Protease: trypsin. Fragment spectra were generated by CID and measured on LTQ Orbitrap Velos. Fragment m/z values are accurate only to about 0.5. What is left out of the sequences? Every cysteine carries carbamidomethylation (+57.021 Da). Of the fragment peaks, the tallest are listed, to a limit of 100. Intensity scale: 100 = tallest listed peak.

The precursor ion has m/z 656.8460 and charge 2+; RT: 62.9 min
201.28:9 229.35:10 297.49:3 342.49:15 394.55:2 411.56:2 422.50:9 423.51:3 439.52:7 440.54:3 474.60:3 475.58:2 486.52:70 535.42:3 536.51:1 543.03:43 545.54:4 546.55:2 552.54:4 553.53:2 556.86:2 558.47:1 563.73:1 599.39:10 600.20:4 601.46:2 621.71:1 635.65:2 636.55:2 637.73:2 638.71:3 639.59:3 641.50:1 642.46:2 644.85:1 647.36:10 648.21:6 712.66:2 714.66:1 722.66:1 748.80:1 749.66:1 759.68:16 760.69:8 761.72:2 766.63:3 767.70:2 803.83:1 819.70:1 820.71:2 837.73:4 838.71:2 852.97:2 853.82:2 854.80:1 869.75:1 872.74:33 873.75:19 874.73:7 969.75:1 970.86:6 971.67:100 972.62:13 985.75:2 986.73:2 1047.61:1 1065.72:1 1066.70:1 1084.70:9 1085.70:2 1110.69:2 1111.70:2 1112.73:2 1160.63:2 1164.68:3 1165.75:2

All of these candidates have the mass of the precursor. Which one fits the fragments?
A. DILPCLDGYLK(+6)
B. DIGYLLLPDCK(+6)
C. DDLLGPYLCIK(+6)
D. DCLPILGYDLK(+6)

Candidate A. The b and y ions that match come to 14 for A, 6 for B, 4 for C and 7 for D.

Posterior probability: 0.98
Peak identities: 486.52 is y_4, 601.46 is y_5 +D, 971.67 is y_8 +PCL, 1084.70 is y_9 +L, 543.03 is y_9^2+, 229.35 is b_2 +DI, 342.49 is b_3 +L, 439.52 is b_4 +P, 599.39 is b_5 +C, 422.50 is b_4-NH3, 201.28 is a_2, 423.51 is b_4-NH3 M+1, 600.20 is b_5 M+1, 972.62 is y_8 M+1, 1085.70 is y_9 M+1